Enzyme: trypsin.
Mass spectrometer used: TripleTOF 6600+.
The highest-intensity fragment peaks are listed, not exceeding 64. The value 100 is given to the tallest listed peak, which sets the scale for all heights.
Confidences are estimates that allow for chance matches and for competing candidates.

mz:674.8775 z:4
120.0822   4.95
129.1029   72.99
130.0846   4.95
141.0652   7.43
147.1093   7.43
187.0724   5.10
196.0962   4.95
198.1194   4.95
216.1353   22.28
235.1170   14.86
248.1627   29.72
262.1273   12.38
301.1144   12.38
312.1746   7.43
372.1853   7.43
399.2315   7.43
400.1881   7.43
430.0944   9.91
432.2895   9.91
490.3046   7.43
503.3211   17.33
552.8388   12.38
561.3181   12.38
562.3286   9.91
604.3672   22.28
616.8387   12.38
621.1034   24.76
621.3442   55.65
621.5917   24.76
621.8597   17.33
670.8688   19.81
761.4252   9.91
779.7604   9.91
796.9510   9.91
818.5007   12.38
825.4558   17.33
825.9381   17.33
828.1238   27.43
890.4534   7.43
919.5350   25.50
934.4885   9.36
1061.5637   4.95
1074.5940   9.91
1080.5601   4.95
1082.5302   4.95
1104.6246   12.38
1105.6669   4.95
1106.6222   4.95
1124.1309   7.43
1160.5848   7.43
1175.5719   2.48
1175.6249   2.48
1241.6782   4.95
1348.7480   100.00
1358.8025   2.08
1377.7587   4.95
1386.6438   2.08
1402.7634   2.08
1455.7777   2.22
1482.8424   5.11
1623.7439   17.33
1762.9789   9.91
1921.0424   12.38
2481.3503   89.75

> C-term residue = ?
Lysine, symbol K.

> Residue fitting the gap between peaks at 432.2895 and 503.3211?
The spacing of 71.0316 matches alanine (A), whose residue mass is 71.0371.

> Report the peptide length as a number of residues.
Number of residues: 26.

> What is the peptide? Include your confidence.
- SKPHVNIGTIGHVDHGKTTLTAAITK, probability 99%

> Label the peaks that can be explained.
  129.1029 y(1)-H2O
  130.0846 y(1)-NH3
  216.1353 b(2)
  248.1627 y(2)
  312.1746 b(9)(3+)
  432.2895 y(4)
  503.3211 y(5)
  552.8388 y(11)(2+)
  561.3181 int(PHVNI)
  604.3672 y(6)
  621.3442 b(12)(2+)
  670.8688 b(13)(2+)
  796.9510 y(15)(2+)
  818.5007 y(8)
  825.4558 y(16)(2+)
  919.5350 y(9)
  1074.5940 y(21)(2+)
  1104.6246 b(11)
  1124.1309 y(22)(2+)
  1241.6782 b(12)
  1348.7480 precursor(2+)
  1455.7777 b(14)
  1762.9789 y(17)
  1921.0424 y(19)
  2481.3503 y(24)

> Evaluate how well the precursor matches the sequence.
Computed m/z 674.8765, giving +1.5 ppm error.

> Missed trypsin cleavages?
It contains 1, located after K17.